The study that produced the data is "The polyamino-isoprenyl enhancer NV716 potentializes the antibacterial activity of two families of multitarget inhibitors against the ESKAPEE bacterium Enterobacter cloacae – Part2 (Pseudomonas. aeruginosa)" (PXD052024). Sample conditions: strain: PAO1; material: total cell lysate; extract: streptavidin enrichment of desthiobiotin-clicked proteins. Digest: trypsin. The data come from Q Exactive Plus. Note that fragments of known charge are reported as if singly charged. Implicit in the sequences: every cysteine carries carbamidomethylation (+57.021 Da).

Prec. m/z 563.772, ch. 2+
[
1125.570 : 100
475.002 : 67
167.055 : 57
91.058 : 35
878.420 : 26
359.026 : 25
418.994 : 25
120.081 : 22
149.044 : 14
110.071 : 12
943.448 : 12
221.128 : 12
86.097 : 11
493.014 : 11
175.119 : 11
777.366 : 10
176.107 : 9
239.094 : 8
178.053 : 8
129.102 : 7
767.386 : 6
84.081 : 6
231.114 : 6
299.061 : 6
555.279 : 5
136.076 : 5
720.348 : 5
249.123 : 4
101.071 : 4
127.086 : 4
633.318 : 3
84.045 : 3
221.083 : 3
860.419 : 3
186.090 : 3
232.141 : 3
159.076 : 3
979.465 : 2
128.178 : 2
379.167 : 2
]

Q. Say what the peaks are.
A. 84.045 imm E-H2O, 86.097 imm L/I, 120.081 imm F, 175.119 y1, 221.128 a2, 231.114 b2-H2O, 249.123 b2, 633.318 y5, 720.348 y6, 777.366 y7, 860.419 y8-H2O, 878.420 y8, 979.465 y9

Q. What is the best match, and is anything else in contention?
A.
- FTTGSTELDR 99%